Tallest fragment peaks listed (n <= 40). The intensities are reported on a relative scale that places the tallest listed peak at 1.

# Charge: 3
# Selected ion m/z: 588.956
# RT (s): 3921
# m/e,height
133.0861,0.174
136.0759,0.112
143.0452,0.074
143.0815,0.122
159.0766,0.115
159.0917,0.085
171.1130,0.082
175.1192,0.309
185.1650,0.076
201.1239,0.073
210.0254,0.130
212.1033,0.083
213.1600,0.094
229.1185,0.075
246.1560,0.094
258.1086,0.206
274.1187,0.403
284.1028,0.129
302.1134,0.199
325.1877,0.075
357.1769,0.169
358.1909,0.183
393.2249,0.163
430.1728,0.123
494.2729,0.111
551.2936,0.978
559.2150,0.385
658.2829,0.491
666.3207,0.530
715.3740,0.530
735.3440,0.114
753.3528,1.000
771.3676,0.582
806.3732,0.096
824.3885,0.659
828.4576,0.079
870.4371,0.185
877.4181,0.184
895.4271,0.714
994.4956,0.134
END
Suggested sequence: DWQEVLVAASDGTFAR - 0.99
Theoretical neutral mass: 1763.8479 Da
Explained intensity: 86%
Backbone bonds with an ion: 14 of 15
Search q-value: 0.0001
Protein's organism: Synechocystis sp.
Stretches of unproven order: D1-W2
Matched peaks: y1 (175.12), y2 (246.16), y3 (393.22), y4 (494.27), y5 (551.29), y6 (666.32), y7 (753.35), y8 (824.39), y9 (895.43), y10 (994.50), b2 (302.11), b3 (430.17), b4 (559.22), b5 (658.28), b6 (771.37), b7 (870.44), y7-H2O (735.34), y8-H2O (806.37), y9-H2O (877.42), b2-H2O (284.10), a2 (274.12), internal-AA (143.08), internal-AS (159.08), internal-VA (171.11), internal-VL-CO (185.17), internal-EV-CO (201.12), internal-VL (213.16), internal-EV (229.12), internal-QE (258.11), internal-QEV (357.18), Imm-W (159.09)

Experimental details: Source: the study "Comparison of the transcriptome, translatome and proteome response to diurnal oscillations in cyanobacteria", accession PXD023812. The sample analysed here came from Synechocystis sp. PCC 6803 substr. GT-I. Conditions of this sample: strain: PCC 6803 substrain GT-I; material: cells; medium: BG-11; setting: turbidostat photobioreactor, artificial day-night light regime, 7% CO2. Digestion of the proteins employed trypsin. Spectra were recorded on Q Exactive HF using HCD fragmentation.